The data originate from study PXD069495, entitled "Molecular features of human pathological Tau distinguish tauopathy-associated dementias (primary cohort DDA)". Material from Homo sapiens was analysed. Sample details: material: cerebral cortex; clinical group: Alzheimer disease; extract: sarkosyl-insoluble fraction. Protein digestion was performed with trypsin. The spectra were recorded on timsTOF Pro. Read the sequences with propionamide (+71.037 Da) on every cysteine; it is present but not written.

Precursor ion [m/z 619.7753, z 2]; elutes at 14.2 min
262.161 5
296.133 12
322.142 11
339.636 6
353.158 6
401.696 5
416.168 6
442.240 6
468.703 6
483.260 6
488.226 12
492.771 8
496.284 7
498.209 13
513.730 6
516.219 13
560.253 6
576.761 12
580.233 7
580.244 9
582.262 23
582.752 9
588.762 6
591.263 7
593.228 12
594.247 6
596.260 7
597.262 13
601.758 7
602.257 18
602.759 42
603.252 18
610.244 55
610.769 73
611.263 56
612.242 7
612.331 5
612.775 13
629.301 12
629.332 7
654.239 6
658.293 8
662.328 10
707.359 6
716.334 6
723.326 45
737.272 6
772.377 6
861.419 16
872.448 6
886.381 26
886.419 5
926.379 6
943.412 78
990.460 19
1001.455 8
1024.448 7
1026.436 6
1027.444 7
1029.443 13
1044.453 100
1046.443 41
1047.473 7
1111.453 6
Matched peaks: 610.244 [y4] | 723.326 [y5 +L] | 886.381 [y6 +Y] | 943.412 [y7 +G] | 1044.453 [y8 +T] | 591.263 [y9++ +H] | 296.133 [b3 +GHT] | 353.158 [b4 +G] | 516.219 [b5 +Y] | 629.301 [b6 +L] | 716.334 [b7 +S] | 926.379 [y7-NH3] | 1026.436 [y8-H2O] | 1027.444 [y8-NH3] | 513.730 [y8-H2O++] | 582.262 [y9-H2O++] | 582.752 [y9-NH3++] | 498.209 [b5-H2O] | 488.226 [a5] | 610.769 [parent-H2O++] | 611.263 [parent-NH3++]
Call: GHTGYLSCCR (confidence 0.99)
Precursor mass error: +2.3 ppm; Intensity explained: 57%; Bond coverage: 7 of 9; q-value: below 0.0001